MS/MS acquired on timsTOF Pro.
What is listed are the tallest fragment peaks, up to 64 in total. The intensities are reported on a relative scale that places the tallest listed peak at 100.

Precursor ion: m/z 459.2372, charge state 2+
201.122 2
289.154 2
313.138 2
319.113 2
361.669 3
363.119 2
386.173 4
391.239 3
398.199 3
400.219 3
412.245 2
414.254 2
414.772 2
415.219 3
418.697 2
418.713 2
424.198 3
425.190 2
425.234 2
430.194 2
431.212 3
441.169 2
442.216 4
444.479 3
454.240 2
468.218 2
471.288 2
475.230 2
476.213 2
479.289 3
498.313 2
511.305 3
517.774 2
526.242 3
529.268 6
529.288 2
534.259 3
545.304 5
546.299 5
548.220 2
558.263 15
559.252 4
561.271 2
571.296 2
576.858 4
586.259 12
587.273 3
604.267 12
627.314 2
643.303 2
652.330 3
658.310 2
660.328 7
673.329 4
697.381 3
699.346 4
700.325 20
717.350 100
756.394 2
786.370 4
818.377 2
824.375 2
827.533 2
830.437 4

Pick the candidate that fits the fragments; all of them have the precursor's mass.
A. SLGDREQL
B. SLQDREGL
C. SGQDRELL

The answer is A. How many b and y ions does each candidate match? 8 for A, 4 for B and 2 for C.

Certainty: 0.99
Marked peaks: {"y6": 717.350, "y6-NH3": 700.325, "y5": 660.328, "b5": 529.268, "y4": 545.304, "y7": 830.437, "y6-H2O": 699.346, "b7": 786.370, "b2": 201.122, "y5-NH3": 643.303, "b6": 658.310}